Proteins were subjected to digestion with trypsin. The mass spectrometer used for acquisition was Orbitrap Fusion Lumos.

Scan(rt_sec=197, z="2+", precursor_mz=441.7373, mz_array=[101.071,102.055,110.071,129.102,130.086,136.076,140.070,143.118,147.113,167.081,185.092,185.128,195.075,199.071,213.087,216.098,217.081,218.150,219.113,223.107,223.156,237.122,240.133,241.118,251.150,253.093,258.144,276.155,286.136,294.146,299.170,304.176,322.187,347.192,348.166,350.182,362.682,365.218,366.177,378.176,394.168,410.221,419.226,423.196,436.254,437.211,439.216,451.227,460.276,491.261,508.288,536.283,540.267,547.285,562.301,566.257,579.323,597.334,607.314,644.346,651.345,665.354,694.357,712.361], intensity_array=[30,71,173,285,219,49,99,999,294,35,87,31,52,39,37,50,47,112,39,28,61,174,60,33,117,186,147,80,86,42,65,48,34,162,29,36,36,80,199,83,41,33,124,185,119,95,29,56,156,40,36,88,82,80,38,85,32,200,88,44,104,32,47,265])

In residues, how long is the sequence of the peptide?
Number of residues: 8.

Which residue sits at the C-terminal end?
Lysine (K)

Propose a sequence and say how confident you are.
LGDHLAEK
Posterior probability: 99%
Other contenders: nothing close

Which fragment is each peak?
imm(E) 102.06 | imm(H) 110.07 | y1-H2O 129.10 | y1-NH3 130.09 | a2 143.12 | y1 147.11 | int LA 185.13 | int HL-CO 223.16 | int HL 251.15 | int DH 253.09 | a3 258.14 | y2 276.16 | b3 286.14 | y5++ 299.17 | int HLA 322.19 | y3 347.19 | int DHL 366.18 | b4 423.20 | int DHLA 437.21 | int HLAE 451.23 | y4 460.28 | a5 508.29 | b5 536.28 | y5-H2O 579.32 | y5 597.33 | b6 607.31 | y6-H2O 694.36 | y6 712.36

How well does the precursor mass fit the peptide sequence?
The theoretical value, m/z 441.7376, yields a relative error of -0.7 ppm.

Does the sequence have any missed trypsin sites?
It has none.

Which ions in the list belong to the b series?
b3, b4, b5 and b6.

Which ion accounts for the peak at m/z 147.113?
The signal at m/z 147.113 is annotated y1: the last residue (K), charge 1+.